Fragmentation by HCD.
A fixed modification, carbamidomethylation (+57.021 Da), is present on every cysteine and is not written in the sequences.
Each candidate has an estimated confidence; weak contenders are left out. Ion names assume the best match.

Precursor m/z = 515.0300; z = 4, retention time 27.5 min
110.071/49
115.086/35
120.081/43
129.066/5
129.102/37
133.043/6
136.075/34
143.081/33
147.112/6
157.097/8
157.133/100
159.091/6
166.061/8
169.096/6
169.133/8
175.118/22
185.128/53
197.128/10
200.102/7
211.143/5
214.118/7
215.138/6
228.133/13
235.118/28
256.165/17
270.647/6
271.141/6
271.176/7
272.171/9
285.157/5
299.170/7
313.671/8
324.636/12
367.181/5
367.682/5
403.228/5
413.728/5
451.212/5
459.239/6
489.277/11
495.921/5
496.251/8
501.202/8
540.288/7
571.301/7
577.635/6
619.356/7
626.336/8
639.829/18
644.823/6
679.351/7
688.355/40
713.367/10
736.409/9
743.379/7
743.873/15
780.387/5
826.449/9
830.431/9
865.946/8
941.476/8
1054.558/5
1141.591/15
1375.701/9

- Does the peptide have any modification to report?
  Modifications to report: none.

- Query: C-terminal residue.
  That is arginine (R).

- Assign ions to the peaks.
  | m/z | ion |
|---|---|
| 110.071 | Imm-H |
| 115.086 | internal AA-CO |
| 129.066 | internal AG |
| 129.102 | internal GV-CO |
| 143.081 | internal AA |
| 157.097 | internal GV |
| 157.133 | a2 |
| 175.118 | y1 |
| 185.128 | b2 |
| 200.102 | internal AAG |
| 214.118 | internal AAA |
| 228.133 | internal VQ |
| 235.118 | internal PH |
| 256.165 | b3 |
| 271.141 | internal AAAG |
| 271.176 | y2-NH3 |
| 285.157 | internal GVQ |
| 299.170 | internal AAGV |
| 313.671 | y5++ |
| 413.728 | y7++ |
| 459.239 | y12+++ |
| 489.277 | y4 |
| 571.301 | y10++ |
| 577.635 | y16+++ |
| 626.336 | y5 |
| 639.829 | y11++ |
| 679.351 | y12-H2O++ |
| 688.355 | y12++ |
| 713.367 | y6 |
| 743.379 | y13-H2O++ |
| 743.873 | y13-NH3++ |
| 826.449 | y7 |
| 830.431 | y15++ |
| 865.946 | y16++ |
| 941.476 | y8 |
| 1054.558 | y9 |
| 1141.591 | y10 |
| 1375.701 | y12 |

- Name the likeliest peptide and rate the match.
  ALAAAGVQPHSLDLSHNSLR - 99%

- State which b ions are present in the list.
  b2 and b3.

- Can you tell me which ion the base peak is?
  The signal at m/z 157.133 is annotated a2: the first 2 residues (AL), charge 1+, minus CO.

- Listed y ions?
  y1, y4, y5, y6, y7, y8, y9, y10, y11, y12, y15 and y16.